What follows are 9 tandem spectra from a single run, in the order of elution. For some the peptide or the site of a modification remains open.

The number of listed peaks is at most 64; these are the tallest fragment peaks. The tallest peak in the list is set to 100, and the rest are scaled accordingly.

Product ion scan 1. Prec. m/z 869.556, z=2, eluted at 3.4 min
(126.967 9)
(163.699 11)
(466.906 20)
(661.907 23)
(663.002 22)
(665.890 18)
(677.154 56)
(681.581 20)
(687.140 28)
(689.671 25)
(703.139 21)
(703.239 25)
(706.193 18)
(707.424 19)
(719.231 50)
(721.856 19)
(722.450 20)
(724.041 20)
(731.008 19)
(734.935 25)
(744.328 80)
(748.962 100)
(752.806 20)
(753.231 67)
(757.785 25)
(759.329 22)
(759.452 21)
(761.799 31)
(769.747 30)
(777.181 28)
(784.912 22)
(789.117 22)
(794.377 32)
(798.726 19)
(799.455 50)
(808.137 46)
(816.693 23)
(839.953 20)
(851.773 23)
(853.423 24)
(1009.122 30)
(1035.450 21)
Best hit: unknown

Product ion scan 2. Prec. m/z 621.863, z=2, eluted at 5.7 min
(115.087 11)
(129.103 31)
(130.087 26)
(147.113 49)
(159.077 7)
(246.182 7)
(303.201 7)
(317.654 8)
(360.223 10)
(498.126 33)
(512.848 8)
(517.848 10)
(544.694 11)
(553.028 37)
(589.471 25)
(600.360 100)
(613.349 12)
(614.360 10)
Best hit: no reliable match

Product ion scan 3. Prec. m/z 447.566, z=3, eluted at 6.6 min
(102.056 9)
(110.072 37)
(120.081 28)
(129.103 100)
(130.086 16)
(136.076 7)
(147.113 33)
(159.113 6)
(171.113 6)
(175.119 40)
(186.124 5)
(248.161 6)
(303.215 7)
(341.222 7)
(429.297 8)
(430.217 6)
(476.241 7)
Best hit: no confident match

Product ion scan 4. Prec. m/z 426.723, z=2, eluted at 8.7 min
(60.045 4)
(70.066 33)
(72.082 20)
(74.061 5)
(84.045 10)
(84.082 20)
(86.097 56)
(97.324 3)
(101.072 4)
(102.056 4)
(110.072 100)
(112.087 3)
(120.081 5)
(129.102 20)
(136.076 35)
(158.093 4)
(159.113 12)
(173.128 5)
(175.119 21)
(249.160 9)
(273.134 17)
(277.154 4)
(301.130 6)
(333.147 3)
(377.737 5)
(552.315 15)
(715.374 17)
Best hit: none found

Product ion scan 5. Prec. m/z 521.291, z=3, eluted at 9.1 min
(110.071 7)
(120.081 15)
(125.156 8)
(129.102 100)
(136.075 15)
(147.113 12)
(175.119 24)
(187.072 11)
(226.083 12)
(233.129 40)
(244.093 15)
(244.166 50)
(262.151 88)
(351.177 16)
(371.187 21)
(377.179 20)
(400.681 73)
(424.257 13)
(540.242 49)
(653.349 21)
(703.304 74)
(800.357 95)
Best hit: none found

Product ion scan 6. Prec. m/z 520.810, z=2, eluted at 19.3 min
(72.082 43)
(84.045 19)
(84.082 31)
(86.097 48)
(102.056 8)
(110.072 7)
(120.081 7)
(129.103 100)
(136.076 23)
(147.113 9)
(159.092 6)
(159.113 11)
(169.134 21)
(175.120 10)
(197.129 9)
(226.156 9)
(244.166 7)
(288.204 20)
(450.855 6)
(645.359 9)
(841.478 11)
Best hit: no peptide assigned

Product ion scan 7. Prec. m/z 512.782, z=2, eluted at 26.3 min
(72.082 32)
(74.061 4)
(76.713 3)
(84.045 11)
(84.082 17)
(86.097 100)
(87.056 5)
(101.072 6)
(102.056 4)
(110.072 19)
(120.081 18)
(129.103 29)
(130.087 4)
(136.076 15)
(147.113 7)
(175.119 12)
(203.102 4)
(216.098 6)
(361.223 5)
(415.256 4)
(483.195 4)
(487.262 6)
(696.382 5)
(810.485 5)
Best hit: no peptide assigned

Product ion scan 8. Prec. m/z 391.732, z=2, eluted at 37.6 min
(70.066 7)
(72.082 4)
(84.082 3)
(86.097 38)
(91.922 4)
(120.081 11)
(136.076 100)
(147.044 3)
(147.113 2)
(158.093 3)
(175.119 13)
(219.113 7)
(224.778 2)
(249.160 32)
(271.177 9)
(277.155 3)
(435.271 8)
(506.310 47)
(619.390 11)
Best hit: no confident match

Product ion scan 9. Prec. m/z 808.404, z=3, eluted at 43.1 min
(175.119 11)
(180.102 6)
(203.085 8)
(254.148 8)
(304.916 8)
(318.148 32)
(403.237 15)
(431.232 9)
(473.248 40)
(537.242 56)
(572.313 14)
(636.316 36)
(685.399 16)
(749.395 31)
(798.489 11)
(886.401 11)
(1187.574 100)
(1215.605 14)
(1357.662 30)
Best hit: no reliable match

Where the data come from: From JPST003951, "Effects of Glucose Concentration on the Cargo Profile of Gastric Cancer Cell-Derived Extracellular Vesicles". Species: Mus musculus. Experimental condition: strain: GAN-KP gastric cancer cells; material: extracellular vesicles from conditioned medium. Peptides were produced with trypsin as the protease. Tandem mass spectra were obtained on Q Exactive.